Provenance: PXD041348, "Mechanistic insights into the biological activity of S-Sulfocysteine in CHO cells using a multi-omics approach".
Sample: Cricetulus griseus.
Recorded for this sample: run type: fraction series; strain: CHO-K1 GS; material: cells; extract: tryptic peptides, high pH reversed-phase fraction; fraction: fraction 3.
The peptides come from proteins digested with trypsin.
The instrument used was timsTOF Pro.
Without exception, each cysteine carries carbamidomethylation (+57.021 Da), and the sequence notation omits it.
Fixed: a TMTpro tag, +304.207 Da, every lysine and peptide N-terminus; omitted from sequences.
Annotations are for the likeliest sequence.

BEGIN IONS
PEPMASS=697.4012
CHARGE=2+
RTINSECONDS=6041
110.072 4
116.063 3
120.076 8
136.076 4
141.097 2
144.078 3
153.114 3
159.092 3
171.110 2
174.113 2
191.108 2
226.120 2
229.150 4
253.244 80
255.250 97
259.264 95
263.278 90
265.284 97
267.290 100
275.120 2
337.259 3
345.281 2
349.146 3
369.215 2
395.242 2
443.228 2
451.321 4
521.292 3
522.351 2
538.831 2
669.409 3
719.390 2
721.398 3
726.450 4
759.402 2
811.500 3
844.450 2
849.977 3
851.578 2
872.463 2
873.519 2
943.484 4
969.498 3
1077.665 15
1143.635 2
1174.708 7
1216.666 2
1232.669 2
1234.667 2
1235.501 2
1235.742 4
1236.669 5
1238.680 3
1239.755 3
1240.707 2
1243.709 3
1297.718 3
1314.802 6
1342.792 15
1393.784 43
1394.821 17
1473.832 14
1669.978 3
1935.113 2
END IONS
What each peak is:
mz,ion
451.321,y1+
521.292,b2+
726.450,y4+
873.519,y5+
943.484,b6+
Top hit: TDFGFAK [low]